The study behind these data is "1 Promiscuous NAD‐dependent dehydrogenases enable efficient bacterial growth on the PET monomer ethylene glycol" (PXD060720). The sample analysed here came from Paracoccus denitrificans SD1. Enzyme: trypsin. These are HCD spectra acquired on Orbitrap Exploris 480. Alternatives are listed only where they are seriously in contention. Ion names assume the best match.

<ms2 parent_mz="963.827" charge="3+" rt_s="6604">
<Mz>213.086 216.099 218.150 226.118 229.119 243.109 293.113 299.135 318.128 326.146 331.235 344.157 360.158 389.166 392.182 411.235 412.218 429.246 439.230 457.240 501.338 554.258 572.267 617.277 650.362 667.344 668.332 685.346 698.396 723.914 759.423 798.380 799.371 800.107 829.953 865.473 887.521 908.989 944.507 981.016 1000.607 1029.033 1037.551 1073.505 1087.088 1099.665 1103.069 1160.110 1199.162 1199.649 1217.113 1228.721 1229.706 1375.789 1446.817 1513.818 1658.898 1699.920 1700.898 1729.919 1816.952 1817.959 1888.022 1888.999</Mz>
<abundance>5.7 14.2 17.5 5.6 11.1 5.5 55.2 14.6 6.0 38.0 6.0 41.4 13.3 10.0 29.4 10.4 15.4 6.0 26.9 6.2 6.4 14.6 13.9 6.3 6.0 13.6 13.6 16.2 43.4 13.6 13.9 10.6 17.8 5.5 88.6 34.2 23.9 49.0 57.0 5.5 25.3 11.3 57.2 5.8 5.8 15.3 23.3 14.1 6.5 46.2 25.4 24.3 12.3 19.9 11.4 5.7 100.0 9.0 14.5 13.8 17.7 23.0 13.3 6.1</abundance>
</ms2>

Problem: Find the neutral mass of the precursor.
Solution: 2888.459 Da, i.e. (m/z − 1.00728) × 3.

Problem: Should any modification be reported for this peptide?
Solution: No modifications to list.

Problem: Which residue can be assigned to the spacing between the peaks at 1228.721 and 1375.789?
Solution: gap=147.068; residue=phenylalanine (F); residue mass=147.068

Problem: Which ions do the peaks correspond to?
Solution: 213.086 int(PD), 216.099 int(NT), 218.150 y(2), 229.119 int(ID), 243.109 b(3), 318.128 int(MW), 326.146 b(4)-18, 331.235 y(3), 344.157 b(4), 360.158 int(DLM), 389.166 int(MWA), 429.246 a(5), 439.230 b(5)-18, 457.240 b(5), 501.338 y(5), 554.258 b(6)-18, 572.267 b(6), 667.344 b(7)-18, 668.332 b(7)-17, 685.346 b(7), 723.914 y(13)(2+), 759.423 y(7), 798.380 b(8)-18, 799.371 b(8)-17, 829.953 y(15)(2+), 865.473 y(16)(2+), 887.521 y(8), 908.989 y(17)(2+), 944.507 y(18)(2+), 1000.607 y(9), 1029.033 y(19)-17(2+), 1037.551 y(19)(2+), 1073.505 b(10), 1099.665 y(10), 1103.069 y(20)(2+), 1217.113 y(22)(2+), 1228.721 y(11), 1375.789 y(12), 1446.817 y(13), 1658.898 y(15), 1729.919 y(16), 1816.952 y(17), 1817.959 y(17) iso1, 1888.022 y(18)

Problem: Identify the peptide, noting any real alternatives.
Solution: GANTIDLMWASAPDAFEVLKEEGLLAK
ID confidence: almost certain, 99%

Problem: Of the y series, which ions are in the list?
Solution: y2, y3, y5, y7, y8, y9, y10, y11, y12, y13, y15, y16, y17, y18, y19, y20 and y22.